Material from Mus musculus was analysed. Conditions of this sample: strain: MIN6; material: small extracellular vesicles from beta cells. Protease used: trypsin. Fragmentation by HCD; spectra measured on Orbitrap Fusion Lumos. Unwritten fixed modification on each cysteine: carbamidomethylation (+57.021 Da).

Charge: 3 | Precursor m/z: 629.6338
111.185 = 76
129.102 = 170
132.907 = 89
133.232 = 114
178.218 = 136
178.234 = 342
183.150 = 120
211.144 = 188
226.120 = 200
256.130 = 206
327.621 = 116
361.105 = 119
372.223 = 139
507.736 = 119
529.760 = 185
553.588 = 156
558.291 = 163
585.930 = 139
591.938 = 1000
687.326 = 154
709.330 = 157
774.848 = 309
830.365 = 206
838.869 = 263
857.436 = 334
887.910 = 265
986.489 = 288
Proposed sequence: LPQMETEGADEGKEPQK (prob. 0.90)
Calculated monoisotopic mass: 1885.8728 Da; Precursor mass error: +3.6 ppm; Explained intensity: 48%; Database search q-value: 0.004; Protein: E3 ubiquitin-protein ligase UBR4 (Ubr4, A2AN08); Protein positions: 2594-2610; Protein's organism: Mus musculus; Order not shown by the fragments: E5-E7, G8-E14, P15-K17
Ions assigned: 129.10 y1-H2O, 183.15 a2, 211.14 b2, 372.22 y3, 529.76 y10++, 591.94 y16+++, 709.33 y13++, 774.85 y14++, 830.37 y15-NH3++, 838.87 y15++